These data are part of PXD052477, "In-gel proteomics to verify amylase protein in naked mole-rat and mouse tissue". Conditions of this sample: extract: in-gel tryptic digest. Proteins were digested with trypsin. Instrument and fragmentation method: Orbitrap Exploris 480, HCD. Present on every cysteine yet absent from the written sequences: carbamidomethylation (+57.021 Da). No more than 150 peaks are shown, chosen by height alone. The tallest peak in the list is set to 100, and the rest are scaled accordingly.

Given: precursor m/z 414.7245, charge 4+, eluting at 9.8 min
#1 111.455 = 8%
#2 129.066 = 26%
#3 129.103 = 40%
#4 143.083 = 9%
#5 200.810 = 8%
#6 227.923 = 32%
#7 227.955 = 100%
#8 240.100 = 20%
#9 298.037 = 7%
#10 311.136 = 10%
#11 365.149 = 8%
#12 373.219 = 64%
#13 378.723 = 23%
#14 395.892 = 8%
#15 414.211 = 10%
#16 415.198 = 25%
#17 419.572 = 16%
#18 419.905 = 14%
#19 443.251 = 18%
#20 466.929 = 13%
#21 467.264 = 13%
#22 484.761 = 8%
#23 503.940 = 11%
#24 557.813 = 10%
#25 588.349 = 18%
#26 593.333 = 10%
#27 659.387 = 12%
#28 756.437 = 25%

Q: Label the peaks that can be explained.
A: y3 = 373.22, y5 = 588.35, y6 = 659.39, y7 = 756.44, y7^2 = 378.72, y10^2 = 557.81, y11^2 = 593.33, y11^3 = 395.89, y12^3 = 419.57, y13^3 = 443.25, y14^3 = 466.93, y9-18^2 = 484.76, b2-18 = 240.10, b3-18 = 311.14, internal AA = 143.08, y12^3 isotope = 419.91, y14^3 isotope = 467.26

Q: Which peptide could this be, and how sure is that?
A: {"EQAAAAKETPASKPTR": 0.99}

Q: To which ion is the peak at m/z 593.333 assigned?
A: That's y11^2 at m/z 593.333, in other words the last 11 residues (AKETPASKPTR), charge 2+.

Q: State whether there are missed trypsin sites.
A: Missed sites: 1, after K7.

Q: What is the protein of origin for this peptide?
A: CapZ-interacting protein (Rcsd1, A0AAX6Q1H3, Heterocephalus glaber), residues 152 to 167 (shared; other genes: 1).

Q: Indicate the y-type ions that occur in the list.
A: y3, y5, y6, y7, y10, y11, y12, y13 and y14.